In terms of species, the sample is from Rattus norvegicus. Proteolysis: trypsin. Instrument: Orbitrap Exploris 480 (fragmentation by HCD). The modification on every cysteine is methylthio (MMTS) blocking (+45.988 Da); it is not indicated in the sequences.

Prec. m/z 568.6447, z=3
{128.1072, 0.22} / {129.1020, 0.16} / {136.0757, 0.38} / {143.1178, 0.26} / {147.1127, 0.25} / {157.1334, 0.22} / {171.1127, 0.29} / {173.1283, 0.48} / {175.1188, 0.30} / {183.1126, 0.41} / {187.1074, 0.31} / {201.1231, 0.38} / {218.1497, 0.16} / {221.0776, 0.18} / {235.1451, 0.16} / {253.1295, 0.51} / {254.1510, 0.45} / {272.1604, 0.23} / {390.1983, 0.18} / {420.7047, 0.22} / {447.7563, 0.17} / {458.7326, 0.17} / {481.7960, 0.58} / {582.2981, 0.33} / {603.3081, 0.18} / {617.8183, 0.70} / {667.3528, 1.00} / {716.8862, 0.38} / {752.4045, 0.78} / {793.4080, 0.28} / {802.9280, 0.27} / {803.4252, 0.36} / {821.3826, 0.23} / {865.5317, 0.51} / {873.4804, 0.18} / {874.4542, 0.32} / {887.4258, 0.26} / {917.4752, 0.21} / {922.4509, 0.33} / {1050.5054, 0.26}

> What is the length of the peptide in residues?
Residue count: 16.

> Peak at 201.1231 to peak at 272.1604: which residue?
The spacing comes out at 71.0373. That corresponds to alanine (A), residue mass 71.0371.

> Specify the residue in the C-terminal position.
Residue: arginine (R).

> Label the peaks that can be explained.
y1 +R 175.1188
y7 793.4080
y8 +E 922.4509
y9 +Q 1050.5054
y10++ +L 582.2981
y11++ +A 617.8183
y12++ +V 667.3528
y13++ +V 716.8862
y14++ +A 752.4045
y15++ +T 802.9280
b2 +VT 201.1231
b3 +A 272.1604
b2-H2O 183.1126
b3-H2O 254.1510
a2 173.1283
int. AV-CO 143.1178
int. AV 171.1127
y15++ iso1 803.4252

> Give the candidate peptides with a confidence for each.
VTAVVALQEGHSLSHR [0.99]

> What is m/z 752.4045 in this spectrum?
Assignment for m/z 752.4045: y14++, i.e. the last 14 residues (AVVALQEGHSLSHR), charge 2+.